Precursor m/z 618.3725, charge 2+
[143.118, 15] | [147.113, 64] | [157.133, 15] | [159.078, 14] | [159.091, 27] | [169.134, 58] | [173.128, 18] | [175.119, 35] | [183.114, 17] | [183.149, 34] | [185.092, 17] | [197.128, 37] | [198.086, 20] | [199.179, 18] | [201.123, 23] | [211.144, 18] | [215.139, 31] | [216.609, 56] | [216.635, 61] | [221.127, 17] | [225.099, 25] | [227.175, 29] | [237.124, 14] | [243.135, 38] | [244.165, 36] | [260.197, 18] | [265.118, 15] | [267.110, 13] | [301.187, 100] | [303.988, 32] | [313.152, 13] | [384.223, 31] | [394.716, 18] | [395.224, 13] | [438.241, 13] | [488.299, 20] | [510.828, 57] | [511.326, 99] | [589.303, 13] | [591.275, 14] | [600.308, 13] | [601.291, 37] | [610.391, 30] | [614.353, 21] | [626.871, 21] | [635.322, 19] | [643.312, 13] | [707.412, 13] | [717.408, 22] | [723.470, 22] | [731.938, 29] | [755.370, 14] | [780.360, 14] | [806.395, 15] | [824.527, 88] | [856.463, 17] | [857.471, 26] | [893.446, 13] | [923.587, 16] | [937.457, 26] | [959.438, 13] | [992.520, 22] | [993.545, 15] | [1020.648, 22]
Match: GSAPVTIVPLPGK
Chance of being right: 99%
Modifications: none
Calculated mass: 1234.7285 Da
Explained intensity: 31%
Cleavages seen: 8 of 12
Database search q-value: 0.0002
Protein: Activating transcription factor 1 (ATF1, A0A3Q1LN51)
Protein positions: 138-150
Organism: Bos taurus
Observed mass: 1234.730 Da
Marked peaks: y1 (147.113), b3-H2O (198.086), y3 (301.187), b4 (313.152), y10++ (510.828), y5 (511.326), y6 (610.391), b8-H2O (707.412), y7 (723.470), y8 (824.527), y9 (923.587), y10 (1020.648)

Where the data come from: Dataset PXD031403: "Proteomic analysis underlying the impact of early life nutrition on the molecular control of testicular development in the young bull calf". Sample: Bos taurus. Recorded for this sample: material: testes parenchyma. Digestion was done with trypsin. These are HCD spectra acquired on Q Exactive.